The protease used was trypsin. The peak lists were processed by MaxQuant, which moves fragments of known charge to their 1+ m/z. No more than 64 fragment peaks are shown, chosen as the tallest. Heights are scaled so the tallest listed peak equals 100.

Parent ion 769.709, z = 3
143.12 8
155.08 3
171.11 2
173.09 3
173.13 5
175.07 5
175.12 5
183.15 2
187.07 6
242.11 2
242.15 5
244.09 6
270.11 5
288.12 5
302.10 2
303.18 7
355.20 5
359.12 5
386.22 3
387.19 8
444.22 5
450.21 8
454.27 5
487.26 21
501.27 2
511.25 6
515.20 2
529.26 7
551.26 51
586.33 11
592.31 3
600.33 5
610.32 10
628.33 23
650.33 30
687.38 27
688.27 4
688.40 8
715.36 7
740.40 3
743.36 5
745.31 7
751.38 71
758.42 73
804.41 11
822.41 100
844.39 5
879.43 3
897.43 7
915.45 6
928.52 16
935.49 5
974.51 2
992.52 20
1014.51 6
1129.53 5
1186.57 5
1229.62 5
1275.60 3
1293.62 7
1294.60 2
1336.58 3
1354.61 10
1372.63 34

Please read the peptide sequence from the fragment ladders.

The precursor at m/z 769.709 with charge 3+ has a neutral mass of 2306.105 Da.

y series (read from the C-terminus; start 19.018, water plus a proton):
y1 175.12: +156.10 = R
y2 303.18: +128.06 = Q
y3 450.21: +147.03 = M(+15.99)
y4 551.26: +101.05 = T
y5 650.33: +99.07 = V
y6 751.38: +101.05 = T
y7 822.41: +71.03 = A
y8 935.49: +113.08 = L/I
y9 992.52: +57.03 = G
y ion 1293.62: +301.10 = possibly D + W
Beyond the last y ion, up to the whole peptide (MH+): 1013.49 = an open gap

Take a proton (1.007) as the start and read the b series from the N-terminus:
b2 175.07: +174.06 = a mass that would fit S + S
b ion 529.26: +354.19 = an open gap
b ion 628.33: +99.07 = V
b ion 743.36: +115.03 = D
b ion 844.39: +101.03 = T
b ion 915.45: +71.06 = A
b ion 1014.51: +99.06 = V
b ion 1129.53: +115.02 = D
b ion 1186.57: +57.04 = G
b ion 1372.63: +186.06 = possibly W, or A + D, or E + G

b 1186.57 plus y 992.52 differs from the neutral mass plus two protons by 129.03 = E

Putting the steps together: [174.06 Da][354.19 Da]VDTAVDGEGLATVTM[+15.9949]QR. This is not a full sequence. Any L could be I.

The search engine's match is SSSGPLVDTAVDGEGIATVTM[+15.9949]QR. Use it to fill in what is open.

174.06 = SS (calculated 174.064)
354.19 = SGPL (calculated 354.190)
The peptide's calculated mass is 2306.106 Da.

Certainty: firm, 99%
Marked peaks:
y1+ 175.12
y2+ 303.18
y3+ 450.21
y4+ 551.26
y5+ 650.33
y6+ 751.38
y7+ 822.41
y8+ 935.49
y9+ 992.52
y12+ 1293.62
b2+ 175.07
b6+ 529.26
b7+ 628.33
b8+ 743.36
b9+ 844.39
b10+ 915.45
b11+ 1014.51
b12+ 1129.53
b13+ 1186.57
b15+ 1372.63
y3-CH4SO+ 386.22
y4-CH4SO+ 487.26
y5-CH4SO+ 586.33
y6-CH4SO+ 687.38
y7-CH4SO+ 758.42
y7-H2O+ 804.41
y9-CH4SO+ 928.52
y9-H2O+ 974.51
y12-CH4SO+ 1229.62
y12-H2O+ 1275.60
b3-H2O+ 244.09
b6-H2O+ 511.25
b7-H2O+ 610.32
b10-H2O+ 897.43
b15-H2O+ 1354.61
a6+ 501.27
a7+ 600.33
a8+ 715.36
internal AV-CO 143.12
internal GP 155.08
internal AV 171.11
internal TA 173.09
internal GE 187.07
internal SGP 242.11
internal GIA 242.15
internal DTA-H2O 270.11
internal DTA 288.12
internal DGE 302.10
internal SGPL 355.20
internal DGEG 359.12
internal VDTA 387.19